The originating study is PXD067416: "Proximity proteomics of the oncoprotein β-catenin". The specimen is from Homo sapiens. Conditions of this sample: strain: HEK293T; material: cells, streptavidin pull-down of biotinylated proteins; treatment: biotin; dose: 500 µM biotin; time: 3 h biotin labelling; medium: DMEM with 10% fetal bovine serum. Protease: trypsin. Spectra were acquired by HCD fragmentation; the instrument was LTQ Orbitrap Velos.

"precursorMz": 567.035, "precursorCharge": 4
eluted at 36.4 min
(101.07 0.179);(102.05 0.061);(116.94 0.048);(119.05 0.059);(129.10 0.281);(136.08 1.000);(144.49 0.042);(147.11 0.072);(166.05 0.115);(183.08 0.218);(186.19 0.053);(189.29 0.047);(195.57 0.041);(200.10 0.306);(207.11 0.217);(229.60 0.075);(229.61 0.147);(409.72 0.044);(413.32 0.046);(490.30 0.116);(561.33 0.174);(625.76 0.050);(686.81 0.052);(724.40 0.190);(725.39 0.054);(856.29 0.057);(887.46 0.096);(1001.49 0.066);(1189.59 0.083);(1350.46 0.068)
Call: AQAYQTGKDISTNYYASQKK [very likely, 90%]
PTMs: none; Molecular formula: C99H153N27O34; Calculated mass: 2264.1073 Da; Matched intensity: 69%; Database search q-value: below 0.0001; Protein match: Endoplasmin (HSP90B1, P14625); Precursor neutral mass: 2264.111 Da; Order taken from the database: A1-Q2, A3-I10, S11-T12, S17-K19
Fragment ions: 101.07 (imm Q), 129.10 (y1-H2O), 136.08 (imm Y), 147.11 (y1), 183.08 (b2-NH3), 200.10 (b2), 490.30 (y4), 561.33 (y5), 724.40 (y6), 887.46 (y7), 1001.49 (y8), 1189.59 (y10)